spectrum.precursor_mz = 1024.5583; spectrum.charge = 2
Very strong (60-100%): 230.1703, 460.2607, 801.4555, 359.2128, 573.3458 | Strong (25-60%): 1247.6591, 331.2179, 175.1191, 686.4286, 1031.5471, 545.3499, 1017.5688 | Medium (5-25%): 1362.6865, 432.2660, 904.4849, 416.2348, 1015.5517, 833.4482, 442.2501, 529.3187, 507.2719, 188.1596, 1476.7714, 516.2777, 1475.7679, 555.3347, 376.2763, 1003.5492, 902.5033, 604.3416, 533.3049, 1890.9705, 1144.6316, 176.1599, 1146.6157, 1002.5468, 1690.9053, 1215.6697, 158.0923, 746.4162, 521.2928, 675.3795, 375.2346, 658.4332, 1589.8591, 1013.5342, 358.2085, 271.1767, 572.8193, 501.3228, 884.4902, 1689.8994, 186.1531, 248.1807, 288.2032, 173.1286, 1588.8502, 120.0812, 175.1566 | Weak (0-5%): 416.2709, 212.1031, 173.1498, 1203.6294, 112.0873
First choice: [+229.1629]-ETLLDTELASAAAGTSLR - 99%
Modified residues: a TMT 6/10/11-plex tag on the N-terminus | Calculated monoisotopic mass: 2047.1000 Da | Error: +1.0 ppm | Share of listed intensity explained: 86%
Interpreted peaks: 112.0873 imm(R-NH3), 158.0923 y1-NH3+, 175.1191 y1+, 230.1703 whole tag, 271.1767 y2-NH3+, 288.2032 y2+, 331.2179 a1+, 358.2085 y3-NH3+, 359.2128 b1+, 375.2346 y3+, 432.2660 a2+, 442.2501 b2-H2O+, 460.2607 b2+, 516.2777 y5-NH3+, 533.3049 y5+, 545.3499 a3+, 555.3347 b3-H2O+, 573.3458 b3+, 604.3416 y6+, 658.4332 a4+, 675.3795 y7+, 686.4286 b4+, 746.4162 y8+, 801.4555 b5+, 833.4482 y9+, 884.4902 b6-H2O+, 902.5033 b6+, 904.4849 y10+, 1003.5492 a7+, 1013.5342 b7-H2O+, 1015.5517 prec-H2O++, 1017.5688 y11+, 1031.5471 b7+, 1144.6316 b8+, 1146.6157 y12+, 1215.6697 b9+, 1247.6591 y13+, 1362.6865 y14+, 1475.7679 y15+, 1476.7714 y15+ iso1, 1588.8502 y16+, 1589.8591 y16+ iso1, 1689.8994 y17+, 1690.9053 y17+ iso1

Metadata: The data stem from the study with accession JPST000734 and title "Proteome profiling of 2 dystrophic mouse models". Sample organism: Mus musculus. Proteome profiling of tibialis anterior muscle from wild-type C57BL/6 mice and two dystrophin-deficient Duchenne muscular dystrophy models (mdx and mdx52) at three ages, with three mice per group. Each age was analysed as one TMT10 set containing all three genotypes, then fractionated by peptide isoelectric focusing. The sample: strain: C57BL/6 background; material: tibialis anterior muscle; health: mixed: healthy and Duchenne muscular dystrophy models; time: 16 weeks of age; multiplexed genotypes: wild type, mdx, mdx52 (3 mice each); fraction: IEF fraction 21. Protease for the digest: trypsin. The spectra come from Q Exactive, and fragmentation was by HCD.